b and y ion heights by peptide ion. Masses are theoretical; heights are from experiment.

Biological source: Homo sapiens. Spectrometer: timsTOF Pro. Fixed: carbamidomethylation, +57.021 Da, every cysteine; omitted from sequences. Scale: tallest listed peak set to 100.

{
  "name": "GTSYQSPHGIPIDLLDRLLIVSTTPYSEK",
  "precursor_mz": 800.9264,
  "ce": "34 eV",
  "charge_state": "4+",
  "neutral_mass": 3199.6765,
  "mz": [623.304, 724.351, 753.930, 912.431, 982.041, 982.515, 1011.499, 1028.480, 1087.109],
  "relInt": [100.0, 27.6, 44.9, 37.8, 46.5, 72.5, 41.7, 44.9, 48.0],
  "annotation": ["y_5", "y_6", "y_13 2+", "y_8", "y_17 2+", "b_18 2+", "y_9", "b_10", "y_19 2+"]
}

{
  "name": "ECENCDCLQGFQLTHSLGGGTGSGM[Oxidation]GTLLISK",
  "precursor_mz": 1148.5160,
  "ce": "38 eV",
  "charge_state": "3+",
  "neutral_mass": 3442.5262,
  "mz": [234.145, 290.081, 347.229, 419.123, 460.313, 533.166, 573.397, 693.197, 731.466, 732.890, 808.224, 844.935, 878.502, 895.459, 952.001, 1016.031, 1046.930, 1079.577, 1081.338, 1118.076, 1132.462, 1209.397, 1238.647, 1351.689, 1376.176],
  "relInt": [100.0, 83.0, 85.9, 54.8, 32.6, 94.1, 6.7, 31.9, 17.8, 94.8, 37.8, 83.7, 34.1, 69.6, 52.6, 63.7, 29.6, 19.3, 62.2, 65.2, 60.7, 46.7, 42.2, 31.9, 54.8],
  "annotation": ["y_2", "b_2", "y_3", "b_3", "y_4", "b_4", "y_5", "b_5", "y_7", "y_16 2+", "b_6", "y_18 2+", "y_8", "y_19 2+", "y_20 2+", "y_21 2+", "b_17 2+", "y_11", "b_8", "y_23 2+", "b_20 2+", "b_9", "y_25 2+", "y_15", "y_27 2+"]
}

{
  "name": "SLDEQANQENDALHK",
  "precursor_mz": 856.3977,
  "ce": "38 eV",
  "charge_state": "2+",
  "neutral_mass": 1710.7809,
  "mz": [284.172, 316.150, 397.256, 445.193, 468.293, 573.251, 583.320, 644.289, 697.363, 758.332, 826.405, 886.390, 954.464, 1015.433, 1068.507, 1139.544, 1244.503],
  "relInt": [100.0, 90.3, 79.3, 54.8, 69.7, 61.3, 54.8, 7.1, 43.2, 13.5, 50.3, 48.4, 6.5, 18.1, 38.1, 47.1, 32.9],
  "annotation": ["y_2", "b_3", "y_3", "b_4", "y_4", "b_5", "y_5", "b_6", "y_6", "b_7", "y_7", "b_8", "y_8", "b_9", "y_9", "y_10", "b_11"]
}

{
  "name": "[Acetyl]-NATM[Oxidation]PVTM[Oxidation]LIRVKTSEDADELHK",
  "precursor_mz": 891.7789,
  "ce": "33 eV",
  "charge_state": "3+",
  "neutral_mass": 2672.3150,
  "mz": [329.146, 526.298, 701.365, 827.389, 923.974, 956.432, 981.487, 1074.519, 1173.096],
  "relInt": [100.0, 47.7, 44.6, 58.0, 30.6, 66.3, 30.6, 53.9, 56.0],
  "annotation": ["b_3", "y_4", "b_12 2+", "y_7", "b_16 2+", "y_8", "b_17 2+", "b_19 2+", "y_20 2+"]
}